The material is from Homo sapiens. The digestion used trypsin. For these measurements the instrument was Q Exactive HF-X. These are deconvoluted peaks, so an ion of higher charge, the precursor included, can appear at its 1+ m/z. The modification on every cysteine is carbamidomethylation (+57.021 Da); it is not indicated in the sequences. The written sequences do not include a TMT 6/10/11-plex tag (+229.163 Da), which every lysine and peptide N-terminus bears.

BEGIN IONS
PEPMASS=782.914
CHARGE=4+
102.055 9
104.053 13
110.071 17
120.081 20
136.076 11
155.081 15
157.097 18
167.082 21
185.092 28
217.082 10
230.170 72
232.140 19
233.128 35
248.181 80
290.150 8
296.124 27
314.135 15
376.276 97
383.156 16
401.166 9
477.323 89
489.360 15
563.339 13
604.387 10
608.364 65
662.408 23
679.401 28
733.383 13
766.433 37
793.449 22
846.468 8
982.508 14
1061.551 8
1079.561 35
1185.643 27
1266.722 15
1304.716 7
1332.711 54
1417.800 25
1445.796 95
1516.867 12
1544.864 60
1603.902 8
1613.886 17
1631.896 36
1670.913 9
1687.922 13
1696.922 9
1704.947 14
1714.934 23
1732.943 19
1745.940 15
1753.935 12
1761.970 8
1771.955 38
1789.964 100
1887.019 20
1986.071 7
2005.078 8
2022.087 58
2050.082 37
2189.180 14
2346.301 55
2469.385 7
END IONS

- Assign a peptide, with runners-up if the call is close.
  GLGSNERLEFIVSTGPYPSESAMTK
Assignment confidence: confident, 99%
Other candidates: -

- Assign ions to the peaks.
  b15 at 1789.964, y1 at 376.276, b11 at 1445.796, y2 at 477.323, whole tag at 230.170, y3 at 608.364, b12 at 1544.864, a17 at 2022.087, b10 at 1332.711, b15-H2O at 1771.955, b17 at 2050.082, y5 at 766.433, b13 at 1631.896, y8 at 1079.561, y4 at 679.401, internal PS at 185.092, internal PSE-H2O at 296.124, b9 at 1185.643, a11 at 1417.800, b14-H2O at 1714.934, internal PS-H2O at 167.082, immonium F at 120.081, b16 at 1887.019, b14 at 1732.943, internal PS-CO at 157.097, b13-H2O at 1613.886, internal PSE at 314.135, internal GP at 155.081, y7 at 982.508, a14 at 1704.947, immonium M at 104.053, a12 at 1516.867, immonium Y at 136.076, internal SE at 217.082, immonium E at 102.055, internal PSES at 401.166, y8-H2O at 1061.551, a15 at 1761.970, a13 at 1603.902, a10 at 1304.716

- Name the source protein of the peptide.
  Protein-glutamine gamma-glutamyltransferase E (TGM3, Q08188), residues 47 to 71.

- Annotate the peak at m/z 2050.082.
  m/z 2050.082 corresponds to b17, i.e. the first 17 residues (GLGSNERLEFIVSTGPY), charge 1+.

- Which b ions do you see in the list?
  b9, b10, b11, b12, b13, b14, b15, b16 and b17.

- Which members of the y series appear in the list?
  y1, y2, y3, y4, y5, y7 and y8.